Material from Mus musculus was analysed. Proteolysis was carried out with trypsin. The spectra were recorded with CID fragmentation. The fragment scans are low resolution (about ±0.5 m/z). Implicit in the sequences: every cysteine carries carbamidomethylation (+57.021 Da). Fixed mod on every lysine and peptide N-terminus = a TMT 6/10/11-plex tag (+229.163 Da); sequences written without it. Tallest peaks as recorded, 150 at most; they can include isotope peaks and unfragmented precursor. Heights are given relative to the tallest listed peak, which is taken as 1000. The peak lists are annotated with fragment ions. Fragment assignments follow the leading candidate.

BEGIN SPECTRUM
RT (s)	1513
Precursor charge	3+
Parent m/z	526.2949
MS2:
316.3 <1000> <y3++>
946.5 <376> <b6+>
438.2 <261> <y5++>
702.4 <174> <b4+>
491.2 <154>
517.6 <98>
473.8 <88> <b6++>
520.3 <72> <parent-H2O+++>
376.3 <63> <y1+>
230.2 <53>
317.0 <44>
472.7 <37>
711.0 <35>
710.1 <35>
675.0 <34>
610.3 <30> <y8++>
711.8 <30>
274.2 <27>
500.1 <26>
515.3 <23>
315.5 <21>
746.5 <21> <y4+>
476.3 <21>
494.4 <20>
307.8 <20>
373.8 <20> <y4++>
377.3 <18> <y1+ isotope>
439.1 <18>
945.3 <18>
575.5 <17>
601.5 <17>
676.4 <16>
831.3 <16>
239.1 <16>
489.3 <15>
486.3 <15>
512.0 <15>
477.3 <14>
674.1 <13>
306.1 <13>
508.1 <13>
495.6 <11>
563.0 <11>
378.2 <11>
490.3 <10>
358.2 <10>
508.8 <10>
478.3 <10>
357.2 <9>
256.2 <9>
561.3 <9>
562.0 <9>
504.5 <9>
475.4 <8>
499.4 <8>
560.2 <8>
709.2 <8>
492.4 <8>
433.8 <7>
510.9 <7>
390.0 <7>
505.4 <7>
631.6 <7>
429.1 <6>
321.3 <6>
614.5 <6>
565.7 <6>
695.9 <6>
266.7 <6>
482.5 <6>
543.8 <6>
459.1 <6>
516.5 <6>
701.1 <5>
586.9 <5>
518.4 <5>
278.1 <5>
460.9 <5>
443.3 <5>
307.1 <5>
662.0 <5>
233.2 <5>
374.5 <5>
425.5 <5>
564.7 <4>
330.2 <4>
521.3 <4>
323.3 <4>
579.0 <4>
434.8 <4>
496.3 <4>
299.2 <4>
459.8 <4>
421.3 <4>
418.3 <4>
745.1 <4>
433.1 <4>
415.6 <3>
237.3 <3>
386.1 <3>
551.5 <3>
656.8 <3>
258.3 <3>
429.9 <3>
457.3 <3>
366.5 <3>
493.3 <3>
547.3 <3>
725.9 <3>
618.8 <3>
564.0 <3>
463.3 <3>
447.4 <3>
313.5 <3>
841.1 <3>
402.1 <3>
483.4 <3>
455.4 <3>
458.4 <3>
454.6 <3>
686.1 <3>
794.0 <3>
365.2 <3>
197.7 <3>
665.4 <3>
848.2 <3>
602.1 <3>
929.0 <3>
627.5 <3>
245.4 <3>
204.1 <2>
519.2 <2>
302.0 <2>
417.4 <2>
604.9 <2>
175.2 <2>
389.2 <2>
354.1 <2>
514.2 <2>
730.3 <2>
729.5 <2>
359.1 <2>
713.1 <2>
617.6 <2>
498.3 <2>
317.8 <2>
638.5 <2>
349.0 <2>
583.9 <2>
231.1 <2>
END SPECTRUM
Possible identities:
1. QQTDEDVRK, very strong, 99%
Mods: only the fixed ones | Chemical formula: C60[13C]8H115N17[15N]2O23 | Precursor mass error: +0.4 ppm | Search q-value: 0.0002 | Source protein: CUGBP Elav-like family member 3 (Celf3, Q8CIN6) | Organism: Mus musculus | Precursor neutral mass: 1575.863 Da | Residues whose order the peaks leave open: Q2-D4, V7-R8